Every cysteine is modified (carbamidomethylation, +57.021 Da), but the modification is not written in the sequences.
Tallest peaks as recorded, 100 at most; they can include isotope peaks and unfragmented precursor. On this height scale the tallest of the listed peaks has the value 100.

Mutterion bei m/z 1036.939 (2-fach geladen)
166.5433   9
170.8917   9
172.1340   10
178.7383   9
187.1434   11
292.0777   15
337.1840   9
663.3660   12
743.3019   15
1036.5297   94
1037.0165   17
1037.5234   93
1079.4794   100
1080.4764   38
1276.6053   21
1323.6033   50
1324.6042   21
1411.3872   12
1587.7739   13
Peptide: MCTEDLPFPPAASCDSFK [0.60] or anything else [0.40]
Measured neutral mass: 2071.863 Da
Fragment annotation:
  1079.4794 y10
  1323.6033 y12
  1080.4764 y10 M+1
  1324.6042 y12 M+1
  292.0777 b2
  743.3019 y6

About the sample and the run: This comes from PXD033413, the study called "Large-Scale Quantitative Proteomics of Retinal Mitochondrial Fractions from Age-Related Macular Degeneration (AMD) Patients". The sample originates from Homo sapiens. Conditions of this sample: material: retinal pigment epithelium, organelle-enriched fraction; clinical group: early AMD (Minnesota Grading System stage 2). The peptides come from proteins digested with trypsin. MS instrument: Orbitrap Fusion Lumos.